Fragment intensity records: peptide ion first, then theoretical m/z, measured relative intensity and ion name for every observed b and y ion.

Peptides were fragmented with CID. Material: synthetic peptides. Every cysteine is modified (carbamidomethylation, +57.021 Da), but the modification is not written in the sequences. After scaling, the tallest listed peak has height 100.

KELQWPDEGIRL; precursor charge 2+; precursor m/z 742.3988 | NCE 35
mz = 258.14 | I = 2 | id = b2+; mz = 288.20 | I = 2 | id = y2+; mz = 351.69 | I = 4 | id = y6++; mz = 371.23 | I = 5 | id = b3+; mz = 458.31 | I = 14 | id = y4+;
mz = 499.29 | I = 3 | id = b4+; mz = 557.29 | I = 2 | id = y9++; mz = 587.35 | I = 54 | id = y5+; mz = 676.85 | I = 12 | id = b11++; mz = 678.35 | I = 2 | id = y11++;
mz = 685.37 | I = 39 | id = b5+; mz = 702.38 | I = 6 | id = y6+; mz = 782.42 | I = 3 | id = b6+; mz = 799.43 | I = 100 | id = y7+; mz = 897.45 | I = 35 | id = b7+;
mz = 985.51 | I = 51 | id = y8+; mz = 1026.49 | I = 6 | id = b8+; mz = 1113.57 | I = 15 | id = y9+; mz = 1196.59 | I = 2 | id = b10+; mz = 1226.65 | I = 20 | id = y10+;
mz = 1355.70 | I = 11 | id = y11+

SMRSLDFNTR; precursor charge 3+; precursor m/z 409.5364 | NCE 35
mz = 175.12 | I = 7 | id = y1+; mz = 195.61 | I = 3 | id = y3++; mz = 219.08 | I = 10 | id = b2+; mz = 231.61 | I = 3 | id = b4++; mz = 269.14 | I = 40 | id = y4++;
mz = 276.17 | I = 27 | id = y2+; mz = 288.15 | I = 20 | id = b5++; mz = 326.66 | I = 21 | id = y5++; mz = 345.67 | I = 74 | id = b6++; mz = 375.18 | I = 11 | id = b3+;
mz = 383.20 | I = 9 | id = y6++; mz = 390.21 | I = 100 | id = y3+; mz = 419.20 | I = 21 | id = b7++; mz = 426.71 | I = 3 | id = y7++; mz = 462.21 | I = 6 | id = b4+;
mz = 476.22 | I = 14 | id = b8++; mz = 504.76 | I = 74 | id = y8++; mz = 526.75 | I = 4 | id = b9++; mz = 537.28 | I = 54 | id = y4+; mz = 570.28 | I = 14 | id = y9++;
mz = 575.30 | I = 34 | id = b5+; mz = 652.30 | I = 33 | id = y5+; mz = 690.32 | I = 36 | id = b6+; mz = 837.39 | I = 3 | id = b7+

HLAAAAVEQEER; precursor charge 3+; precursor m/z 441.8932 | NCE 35
mz = 175.12 | I = 10 | id = y1+; mz = 251.15 | I = 1 | id = b2+; mz = 268.15 | I = 11 | id = b6++; mz = 281.14 | I = 12 | id = y4++; mz = 304.16 | I = 19 | id = y2+;
mz = 317.69 | I = 81 | id = b7++; mz = 322.19 | I = 2 | id = b3+; mz = 345.66 | I = 30 | id = y5++; mz = 382.21 | I = 70 | id = b8++; mz = 393.22 | I = 3 | id = b4+;
mz = 395.19 | I = 34 | id = y6++; mz = 430.71 | I = 7 | id = y7++; mz = 433.20 | I = 39 | id = y3+; mz = 464.26 | I = 18 | id = b5+; mz = 466.23 | I = 2 | id = y8++;
mz = 501.75 | I = 2 | id = y9++; mz = 510.76 | I = 17 | id = b10++; mz = 535.30 | I = 100 | id = b6+; mz = 537.26 | I = 57 | id = y10++; mz = 561.26 | I = 68 | id = y4+;
mz = 575.28 | I = 12 | id = b11++; mz = 634.37 | I = 58 | id = b7+; mz = 690.31 | I = 54 | id = y5+; mz = 763.41 | I = 9 | id = b8+; mz = 789.37 | I = 4 | id = y6+

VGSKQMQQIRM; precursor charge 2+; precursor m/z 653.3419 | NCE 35
mz = 244.13 | I = 4 | id = b3+; mz = 306.16 | I = 21 | id = y2+; mz = 372.22 | I = 6 | id = b4+; mz = 419.24 | I = 19 | id = y3+; mz = 444.22 | I = 2 | id = b8++;
mz = 467.73 | I = 4 | id = y7++; mz = 500.28 | I = 23 | id = b5+; mz = 500.77 | I = 9 | id = b9++; mz = 531.78 | I = 23 | id = y8++; mz = 547.30 | I = 32 | id = y4+;
mz = 575.30 | I = 47 | id = y9++; mz = 578.82 | I = 74 | id = b10++; mz = 603.81 | I = 51 | id = y10++; mz = 631.32 | I = 32 | id = b6+; mz = 675.36 | I = 32 | id = y5+;
mz = 759.38 | I = 9 | id = b7+; mz = 806.40 | I = 79 | id = y6+; mz = 887.44 | I = 9 | id = b8+; mz = 934.46 | I = 100 | id = y7+; mz = 1000.52 | I = 19 | id = b9+;
mz = 1062.55 | I = 4 | id = y8+

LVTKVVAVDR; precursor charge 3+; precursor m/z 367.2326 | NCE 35
mz = 175.12 | I = 2 | id = y1+; mz = 213.16 | I = 6 | id = b2+; mz = 230.63 | I = 2 | id = y4++; mz = 290.15 | I = 3 | id = y2+; mz = 314.21 | I = 3 | id = b3+;
mz = 320.72 | I = 1 | id = b6++; mz = 329.70 | I = 3 | id = y6++; mz = 356.24 | I = 4 | id = b7++; mz = 389.21 | I = 5 | id = y3+; mz = 393.75 | I = 1 | id = y7++;
mz = 444.27 | I = 100 | id = y8++; mz = 460.25 | I = 6 | id = y4+; mz = 493.80 | I = 14 | id = y9++; mz = 559.32 | I = 2 | id = y5+; mz = 658.39 | I = 3 | id = y6+

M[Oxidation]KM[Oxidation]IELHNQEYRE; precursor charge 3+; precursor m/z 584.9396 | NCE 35
mz = 212.09 | I = 7 | id = b3++; mz = 276.14 | I = 11 | id = b2+; mz = 304.16 | I = 7 | id = y2+; mz = 389.70 | I = 4 | id = b6++; mz = 419.69 | I = 4 | id = y6++;
mz = 423.17 | I = 7 | id = b3+; mz = 458.22 | I = 20 | id = b7++; mz = 467.22 | I = 33 | id = y3+; mz = 488.22 | I = 22 | id = y7++; mz = 515.25 | I = 24 | id = b8++;
mz = 536.26 | I = 54 | id = b4+; mz = 544.76 | I = 100 | id = y8++; mz = 579.28 | I = 24 | id = b9++; mz = 596.27 | I = 9 | id = y4+; mz = 609.28 | I = 7 | id = y9++;
mz = 643.80 | I = 24 | id = b10++; mz = 665.30 | I = 50 | id = b5+; mz = 724.33 | I = 20 | id = y5+; mz = 725.33 | I = 15 | id = b11++; mz = 739.34 | I = 72 | id = y11++;
mz = 778.38 | I = 11 | id = b6+; mz = 803.39 | I = 17 | id = y12++; mz = 838.37 | I = 39 | id = y6+; mz = 975.43 | I = 4 | id = y7+

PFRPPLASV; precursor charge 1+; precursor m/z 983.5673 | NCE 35
mz = 401.23 | I = 59 | id = b3+; mz = 486.29 | I = 4 | id = y5+; mz = 498.28 | I = 2 | id = b4+; mz = 583.34 | I = 100 | id = y6+; mz = 708.42 | I = 7 | id = b6+;
mz = 739.45 | I = 9 | id = y7+; mz = 779.46 | I = 13 | id = b7+; mz = 866.49 | I = 23 | id = b8+; mz = 886.51 | I = 3 | id = y8+